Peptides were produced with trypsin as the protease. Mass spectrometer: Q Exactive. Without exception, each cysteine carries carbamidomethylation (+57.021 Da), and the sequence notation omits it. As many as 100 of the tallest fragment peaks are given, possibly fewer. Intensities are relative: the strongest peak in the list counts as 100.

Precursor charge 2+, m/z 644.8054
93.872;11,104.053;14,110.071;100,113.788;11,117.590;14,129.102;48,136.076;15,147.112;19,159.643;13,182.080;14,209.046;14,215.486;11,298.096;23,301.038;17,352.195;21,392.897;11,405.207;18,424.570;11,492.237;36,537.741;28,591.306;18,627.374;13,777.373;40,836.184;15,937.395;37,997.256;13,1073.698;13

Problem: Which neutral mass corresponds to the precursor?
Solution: It is 1287.596 Da, since (m/z − 1.00728) × 2 gives that value.

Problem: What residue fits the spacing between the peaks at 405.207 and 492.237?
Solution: Subtraction gives 87.030, which matches the residue mass of serine (S) (87.032).

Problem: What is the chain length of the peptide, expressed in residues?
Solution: The peptide has 12 residues.

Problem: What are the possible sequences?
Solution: LTHCWVSGGGSK - 99%

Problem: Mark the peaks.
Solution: 110.071 (immonium H), 129.102 (y1-H2O+), 147.112 (y1+), 298.096 (HC internal), 352.195 (b3+), 405.207 (y5+), 492.237 (y6+), 537.741 (y10++), 591.306 (y7+)

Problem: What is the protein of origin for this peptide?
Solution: GspL periplasmic domain-containing protein (NITMOv2_2113, A0A0K2GC50), residues 277 to 288.

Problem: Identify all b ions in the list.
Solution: b3.

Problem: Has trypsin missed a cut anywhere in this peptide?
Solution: There are none.